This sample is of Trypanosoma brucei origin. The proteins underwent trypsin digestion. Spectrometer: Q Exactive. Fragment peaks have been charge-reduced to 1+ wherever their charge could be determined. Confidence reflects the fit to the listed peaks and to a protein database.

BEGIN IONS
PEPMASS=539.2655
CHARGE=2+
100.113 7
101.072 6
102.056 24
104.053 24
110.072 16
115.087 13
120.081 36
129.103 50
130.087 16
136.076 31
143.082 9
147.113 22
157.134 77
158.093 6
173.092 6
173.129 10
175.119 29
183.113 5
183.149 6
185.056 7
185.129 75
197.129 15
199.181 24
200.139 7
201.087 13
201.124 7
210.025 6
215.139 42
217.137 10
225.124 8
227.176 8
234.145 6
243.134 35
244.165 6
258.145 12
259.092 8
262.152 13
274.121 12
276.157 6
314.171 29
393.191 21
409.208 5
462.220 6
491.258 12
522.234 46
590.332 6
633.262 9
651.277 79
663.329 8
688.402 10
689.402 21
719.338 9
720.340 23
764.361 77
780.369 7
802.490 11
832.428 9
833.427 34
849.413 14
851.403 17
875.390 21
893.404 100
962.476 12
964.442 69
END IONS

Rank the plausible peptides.
  LAELEEMSR 0.99

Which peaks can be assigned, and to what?
Imm-E = 102.056; Imm-M = 104.053; a2+ = 157.134; y1-NH3+ = 158.093; internal-AE-CO = 173.092; y1+ = 175.119; b2+ = 185.129; internal-AE = 201.087; internal-EL-CO = 215.139; internal-EL-H2O = 225.124; internal-EL = 243.134; internal-EE = 259.092; y2+ = 262.152; b3+ = 314.171; y3+ = 393.191; y4+ = 522.234; y5-H2O+ = 633.262; y5+ = 651.277; y6+ = 764.361; y7-H2O+ = 875.390; y7+ = 893.404; y8+ = 964.442

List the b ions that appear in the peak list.
b2 and b3.

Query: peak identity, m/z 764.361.
The peak at m/z 764.361 is assigned to y6+, which represents the last 6 residues (LEEMSR), charge 1+.